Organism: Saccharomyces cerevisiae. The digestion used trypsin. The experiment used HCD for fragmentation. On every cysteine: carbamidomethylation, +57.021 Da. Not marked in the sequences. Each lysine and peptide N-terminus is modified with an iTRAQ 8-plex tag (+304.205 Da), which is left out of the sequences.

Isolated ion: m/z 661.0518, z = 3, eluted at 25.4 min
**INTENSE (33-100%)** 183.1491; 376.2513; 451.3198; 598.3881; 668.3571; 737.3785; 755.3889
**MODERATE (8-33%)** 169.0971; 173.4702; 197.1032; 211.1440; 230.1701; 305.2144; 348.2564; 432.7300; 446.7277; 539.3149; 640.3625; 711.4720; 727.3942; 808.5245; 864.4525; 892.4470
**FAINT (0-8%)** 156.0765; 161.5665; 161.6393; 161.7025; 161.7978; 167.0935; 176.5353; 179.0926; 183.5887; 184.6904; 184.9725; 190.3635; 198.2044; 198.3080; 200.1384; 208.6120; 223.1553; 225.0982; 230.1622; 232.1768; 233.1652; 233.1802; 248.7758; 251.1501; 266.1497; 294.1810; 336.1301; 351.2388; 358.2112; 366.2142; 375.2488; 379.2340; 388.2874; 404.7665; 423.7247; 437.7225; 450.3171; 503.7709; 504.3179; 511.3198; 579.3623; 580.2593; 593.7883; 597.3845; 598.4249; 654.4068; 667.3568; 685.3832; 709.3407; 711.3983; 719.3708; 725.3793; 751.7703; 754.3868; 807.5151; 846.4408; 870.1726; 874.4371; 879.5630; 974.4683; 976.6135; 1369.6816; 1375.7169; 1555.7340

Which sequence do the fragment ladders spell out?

The precursor is at m/z 661.0518, its charge is 3+, and its neutral mass is 1980.134 Da.

y series | from C-terminus | start H2O + H+ (19.018):
y1 451.3198: +432.3020 = K(+304.21)
y2 598.3881: +147.0683 = F
y3 711.4720: +113.0839 = L/I
y4 808.5245: +97.0525 = P
y5 879.5630: +71.0385 = A
y6 976.6135: +97.0505 = P
Intact peptide (MH+) less the final y ion: 1004.53 = a stretch of undetermined residues

For the b series, read from the N-terminus and start from a proton (1.007):
b1 376.2513: +375.2440 = A with the terminal +304.21
b2 539.3149: +163.0636 = Y
b3 668.3571: +129.0422 = E
b4 755.3889: +87.0318 = S
b5 892.4470: +137.0581 = H

Across the two ladders, b 892.4470 to the complement of y 976.6135: 113.09 = L/I

With a calculated mass of 1980.129 Da, AYESHLPAPLFK is the matched peptide. The ladders do not distinguish L from I.

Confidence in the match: 0.99
Fragment ions:
- 451.3198: y(1)+ +K
- 598.3881: y(2)+ +F
- 711.4720: y(3)+ +L
- 808.5245: y(4)+ +P
- 404.7665: y(4)++
- 879.5630: y(5)+ +A
- 976.6135: y(6)+ +P
- 376.2513: b(1)+ +A
- 539.3149: b(2)+ +Y
- 668.3571: b(3)+ +E
- 755.3889: b(4)+ +S
- 892.4470: b(5)+ +H
- 446.7277: b(5)++
- 737.3785: b(4)-H2O+
- 874.4371: b(5)-H2O+
- 437.7225: b(5)-H2O++
- 348.2564: a(1)+
- 511.3198: a(2)+
- 640.3625: a(3)+
- 727.3942: a(4)+
- 864.4525: a(5)+
- 169.0971: PA internal
- 183.1491: LP-CO internal
- 197.1032: SH-CO internal
- 211.1440: LP internal
- 223.1553: HL-CO internal
- 225.0982: SH internal
- 251.1501: HL internal
- 266.1497: PAP internal
- 358.2112: PLF internal
- 379.2340: LPAP internal
- 305.2144: intact tag